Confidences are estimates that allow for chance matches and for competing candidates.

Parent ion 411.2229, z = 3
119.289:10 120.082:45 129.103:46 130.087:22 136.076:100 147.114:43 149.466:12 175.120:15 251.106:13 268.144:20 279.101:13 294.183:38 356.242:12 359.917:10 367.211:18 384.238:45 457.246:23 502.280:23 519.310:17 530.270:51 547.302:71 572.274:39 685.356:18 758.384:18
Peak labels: 147.114 (y1), 294.183 (y2), 457.246 (y3), 572.274 (y4), 685.356 (y5), 384.238 (b3), 547.302 (b4), 129.103 (y1-H2O), 130.087 (y1-NH3), 268.144 (b2-NH3), 367.211 (b3-NH3), 530.270 (b4-NH3), 758.384 (b6-NH3), 356.242 (a3), 519.310 (a4), 251.106 (DY-CO internal), 279.101 (DY internal), 120.082 (F immonium), 136.076 (Y immonium)
Leading candidate: QRVYLDYFK (confidence 99%)
Formula: C59H86N14O15
Theoretical neutral mass: 1230.6397 Da
Matched intensity: 90%
Bond coverage: 6 of 8
Taxon: Acididesulfobacillus acetoxydans
Measured neutral mass: 1230.647 Da
Residues the ladder does not order: Q1-V3

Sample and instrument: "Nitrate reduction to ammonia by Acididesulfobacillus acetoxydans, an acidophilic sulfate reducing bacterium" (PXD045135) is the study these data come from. The sample was prepared from Acididesulfobacillus acetoxydans. Sample conditions: strain: DSM 29876; material: cells; medium: anoxic basal medium with glycerol and yeast extract; time: mid-exponential phase; treatment: nitrate as electron acceptor (20 mM nitrate). Cleavage enzyme: trypsin. The spectra come from Orbitrap Exploris 480, and fragmentation was by HCD.